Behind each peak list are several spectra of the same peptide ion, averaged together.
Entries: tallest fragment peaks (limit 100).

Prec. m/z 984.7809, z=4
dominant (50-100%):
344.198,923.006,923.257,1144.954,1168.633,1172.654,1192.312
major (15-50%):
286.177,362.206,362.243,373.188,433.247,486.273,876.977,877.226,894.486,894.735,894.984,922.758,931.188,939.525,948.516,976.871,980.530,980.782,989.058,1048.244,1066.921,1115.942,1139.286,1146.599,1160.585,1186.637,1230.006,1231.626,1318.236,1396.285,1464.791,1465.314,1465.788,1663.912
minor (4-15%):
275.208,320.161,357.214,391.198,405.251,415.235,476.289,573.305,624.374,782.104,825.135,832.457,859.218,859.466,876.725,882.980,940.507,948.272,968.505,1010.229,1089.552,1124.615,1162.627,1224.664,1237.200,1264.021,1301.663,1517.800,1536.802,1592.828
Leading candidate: FTIAASFGNVHGVYKPGNVVLTPTILRDSQEYVSKK (99%)
PTMs: none; Monoisotopic mass: 3935.0945 Da; Explained intensity: 75%; Protein's organism: Escherichia coli; Order taken from the database: F1-T2, G8-V10, G12-V13, Y14-K15, P16-V19, P23-T24, I25-D28, S29-E31, Y32-V33
Peak labels:
  275.21 y2
  362.24 y3
  624.37 y5
  968.51 y8
  1465.79 y12
  1663.91 y14
  832.46 y14++
  882.98 y15++
  939.53 y16++
  989.06 y17++
  1172.65 y21++
  782.10 y21+++
  1318.24 y23++
  1396.29 y25++
  931.19 y25+++
  1464.79 y26++
  976.87 y26+++
  1066.92 y29+++
  1115.94 y30+++
  1144.95 y31+++
  1168.63 y32+++
  894.49 y33++++
  1230.01 y34+++
  922.76 y34++++
  362.21 b3
  433.25 b4
  1301.66 b13
  1592.83 b15
  1192.31 b33+++
  1264.02 b35+++
  344.20 b3-H2O
  415.24 b4-H2O
  486.27 b5-H2O
  405.25 a4
  286.18 int TIA
  320.16 int GVY
  357.21 int TIAA
  894.74 y33++++ 13C
  894.98 y33++++ 13C2
  923.01 y34++++ 13C
  923.26 y34++++ 13C2
  1465.31 y26++ 13C

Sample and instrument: Species sampled: Escherichia coli. The fragmentation method was HCD.